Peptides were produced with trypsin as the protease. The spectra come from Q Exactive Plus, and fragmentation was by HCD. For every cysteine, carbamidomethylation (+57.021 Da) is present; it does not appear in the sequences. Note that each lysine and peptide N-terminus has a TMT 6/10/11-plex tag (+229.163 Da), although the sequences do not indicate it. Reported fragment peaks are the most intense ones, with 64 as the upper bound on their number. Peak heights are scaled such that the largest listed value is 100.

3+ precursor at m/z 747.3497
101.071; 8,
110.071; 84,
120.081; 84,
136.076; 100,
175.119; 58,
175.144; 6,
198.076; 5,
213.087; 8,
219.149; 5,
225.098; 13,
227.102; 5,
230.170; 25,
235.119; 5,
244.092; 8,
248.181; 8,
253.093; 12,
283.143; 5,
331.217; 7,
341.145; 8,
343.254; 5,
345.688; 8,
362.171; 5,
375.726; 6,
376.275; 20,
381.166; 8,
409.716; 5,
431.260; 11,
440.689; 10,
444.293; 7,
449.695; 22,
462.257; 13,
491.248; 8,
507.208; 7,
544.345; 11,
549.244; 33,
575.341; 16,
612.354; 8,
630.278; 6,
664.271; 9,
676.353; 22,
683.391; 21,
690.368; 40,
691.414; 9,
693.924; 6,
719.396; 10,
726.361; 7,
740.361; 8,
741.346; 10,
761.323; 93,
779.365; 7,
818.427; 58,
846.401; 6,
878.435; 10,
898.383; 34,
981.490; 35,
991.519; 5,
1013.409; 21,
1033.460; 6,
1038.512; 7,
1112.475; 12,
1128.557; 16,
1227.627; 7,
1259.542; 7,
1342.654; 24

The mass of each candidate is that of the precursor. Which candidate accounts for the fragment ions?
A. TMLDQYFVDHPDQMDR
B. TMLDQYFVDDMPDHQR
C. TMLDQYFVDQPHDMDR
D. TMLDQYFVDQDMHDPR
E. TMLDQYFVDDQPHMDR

Final answer: A, TMLDQYFVDHPDQMDR. Matches (b and y ions) = 24 for A, 18 for B, 18 for C, 18 for D and 18 for E.

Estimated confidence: 99%
Interpreted peaks:
  101.071 Imm-Q
  110.071 Imm-H
  120.081 Imm-F
  136.076 Imm-Y
  175.119 y1
  213.087 internal PD
  225.098 internal DH-CO
  230.170 intact tag
  235.119 internal HP
  244.092 internal DQ
  253.093 internal DH
  331.217 b1
  341.145 internal PDQ
  362.171 internal FVD
  381.166 y6^2+
  440.689 y7-H2O^2+
  449.695 y7^2+
  462.257 b2
  507.208 y8^2+
  549.244 y4
  575.341 b3
  630.278 y10^2+
  664.271 y5
  690.368 b4
  740.361 b10^2+
  741.346 p-H2O^3+
  761.323 y6
  818.427 b5
  846.401 b12^2+
  898.383 y7
  981.490 b6
  1013.409 y8
  1033.460 b15^2+
  1112.475 y9
  1128.557 b7
  1227.627 b8
  1259.542 y10
  1342.654 b9